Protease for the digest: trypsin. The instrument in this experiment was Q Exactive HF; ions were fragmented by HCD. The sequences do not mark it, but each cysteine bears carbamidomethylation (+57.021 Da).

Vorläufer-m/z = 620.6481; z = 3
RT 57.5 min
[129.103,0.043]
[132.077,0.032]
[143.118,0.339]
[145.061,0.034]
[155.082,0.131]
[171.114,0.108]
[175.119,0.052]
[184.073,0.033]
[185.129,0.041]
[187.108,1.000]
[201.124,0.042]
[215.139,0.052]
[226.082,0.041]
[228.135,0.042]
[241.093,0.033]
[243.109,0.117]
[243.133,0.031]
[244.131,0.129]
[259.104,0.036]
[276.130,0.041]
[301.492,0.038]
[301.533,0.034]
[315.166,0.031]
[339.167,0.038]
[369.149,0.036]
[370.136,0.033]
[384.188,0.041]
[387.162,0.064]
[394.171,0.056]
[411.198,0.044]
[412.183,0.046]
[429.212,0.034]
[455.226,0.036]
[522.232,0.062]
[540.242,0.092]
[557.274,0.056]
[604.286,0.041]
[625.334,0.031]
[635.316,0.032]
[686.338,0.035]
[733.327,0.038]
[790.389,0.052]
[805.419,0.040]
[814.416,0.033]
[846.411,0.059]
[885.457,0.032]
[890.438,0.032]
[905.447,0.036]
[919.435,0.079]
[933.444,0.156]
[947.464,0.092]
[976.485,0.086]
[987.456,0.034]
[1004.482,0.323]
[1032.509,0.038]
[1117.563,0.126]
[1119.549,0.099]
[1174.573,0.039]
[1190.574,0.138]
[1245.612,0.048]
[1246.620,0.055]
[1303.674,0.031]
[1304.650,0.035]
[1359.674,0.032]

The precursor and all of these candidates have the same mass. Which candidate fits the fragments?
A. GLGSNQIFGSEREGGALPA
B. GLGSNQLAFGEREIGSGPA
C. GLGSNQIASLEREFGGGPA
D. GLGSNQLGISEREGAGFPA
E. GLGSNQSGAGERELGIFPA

C
The number of matched b and y ions is 9 for A, 11 for B, 13 for C, 9 for D and 7 for E.

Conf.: 99%
Peak identities:
  143.118 a2
  145.061 int(GS)
  155.082 int(GP)
  171.114 b2
  185.129 int(IA)
  187.108 y2
  201.124 int(SL)
  215.139 int(LE-CO)
  228.135 b3
  241.093 int(GSN-H2O)
  243.109 int(NQ)
  243.133 int(LE)
  244.131 y3
  259.104 int(GSN)
  315.166 b4
  387.162 int(GSNQ)
  411.198 b5-H2O
  412.183 b5-NH3
  429.212 b5
  540.242 b6-NH3
  557.274 b6
  790.389 y8
  919.435 y9
  1032.509 y10
  1119.549 y11
  1190.574 y12
  1303.674 y13